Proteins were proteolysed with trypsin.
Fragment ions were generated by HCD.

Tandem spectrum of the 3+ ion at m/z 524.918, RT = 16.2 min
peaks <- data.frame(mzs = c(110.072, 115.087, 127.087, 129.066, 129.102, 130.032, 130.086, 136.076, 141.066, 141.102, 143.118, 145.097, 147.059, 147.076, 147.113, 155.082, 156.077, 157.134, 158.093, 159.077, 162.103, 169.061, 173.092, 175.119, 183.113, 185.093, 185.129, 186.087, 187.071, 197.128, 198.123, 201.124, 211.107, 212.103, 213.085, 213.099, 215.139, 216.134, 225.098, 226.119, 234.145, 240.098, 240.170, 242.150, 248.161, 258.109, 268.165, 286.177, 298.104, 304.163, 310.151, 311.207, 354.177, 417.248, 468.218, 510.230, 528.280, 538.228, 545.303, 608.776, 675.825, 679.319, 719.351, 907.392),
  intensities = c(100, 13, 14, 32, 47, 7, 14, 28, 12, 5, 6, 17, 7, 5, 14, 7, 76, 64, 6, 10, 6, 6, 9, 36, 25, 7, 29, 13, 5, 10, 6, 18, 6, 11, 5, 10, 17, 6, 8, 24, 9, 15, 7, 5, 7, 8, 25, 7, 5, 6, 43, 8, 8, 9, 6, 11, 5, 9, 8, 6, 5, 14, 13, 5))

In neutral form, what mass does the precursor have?
1571.732 Da, from (m/z − 1.00728) × 3.

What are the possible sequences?
ALTAPDTSHPNGTPGH
Posterior probability: 0.99

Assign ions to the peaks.
imm H = 110.07; y1 = 156.08; a2 = 157.13; b2 = 185.13; y2 = 213.10; b3-18 = 268.17; b3 = 286.18; y3 = 310.15; y5 = 468.22; PDTSH internal = 538.23; y12^2 = 608.78; y7 = 679.32

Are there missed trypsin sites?
Zero.